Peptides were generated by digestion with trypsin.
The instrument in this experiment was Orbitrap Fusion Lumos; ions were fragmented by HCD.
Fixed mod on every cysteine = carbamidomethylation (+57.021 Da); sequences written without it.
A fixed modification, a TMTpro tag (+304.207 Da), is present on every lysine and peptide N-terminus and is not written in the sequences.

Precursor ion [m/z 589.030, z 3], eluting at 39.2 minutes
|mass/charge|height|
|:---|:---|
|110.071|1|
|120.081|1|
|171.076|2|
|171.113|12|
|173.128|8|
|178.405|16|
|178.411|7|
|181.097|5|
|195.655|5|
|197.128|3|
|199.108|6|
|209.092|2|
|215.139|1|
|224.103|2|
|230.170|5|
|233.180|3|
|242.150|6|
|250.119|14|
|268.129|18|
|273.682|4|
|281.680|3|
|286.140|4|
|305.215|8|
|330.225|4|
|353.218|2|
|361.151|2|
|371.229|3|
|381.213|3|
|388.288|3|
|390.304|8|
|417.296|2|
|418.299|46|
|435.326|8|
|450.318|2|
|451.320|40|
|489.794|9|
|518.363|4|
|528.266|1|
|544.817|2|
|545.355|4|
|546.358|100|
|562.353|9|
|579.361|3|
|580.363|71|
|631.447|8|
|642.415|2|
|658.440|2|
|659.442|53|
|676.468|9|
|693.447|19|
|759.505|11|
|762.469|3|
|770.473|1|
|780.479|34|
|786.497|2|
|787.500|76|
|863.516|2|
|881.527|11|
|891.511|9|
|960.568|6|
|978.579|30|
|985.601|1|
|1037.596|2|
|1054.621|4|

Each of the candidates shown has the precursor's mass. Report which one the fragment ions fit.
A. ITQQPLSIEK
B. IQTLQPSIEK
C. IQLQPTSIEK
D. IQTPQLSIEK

C - IQLQPTSIEK.

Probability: 99%
Labelled peaks:
mz,ion
451.320,y1 +K
580.363,y2 +E
693.447,y3 +I
780.479,y4 +S
881.527,y5 +T
978.579,y6 +P
489.794,y6²⁺
418.299,b1 +I
546.358,b2 +Q
659.442,b3 +L
787.500,b4 +Q
985.601,b6 +PT
562.353,y2-H2O
281.680,y2-H2O²⁺
762.469,y4-H2O
863.516,y5-H2O
960.568,y6-H2O
544.817,y7-H2O²⁺
642.415,b3-NH3
770.473,b4-NH3
1054.621,b7-H2O
390.304,a1
518.363,a2
631.447,a3
759.505,a4
171.113,int PT-CO
181.097,int PT-H2O
199.108,int PT
242.150,int QL
268.129,int PTS-H2O
286.140,int PTS
528.266,int PTSIE
305.215,whole tag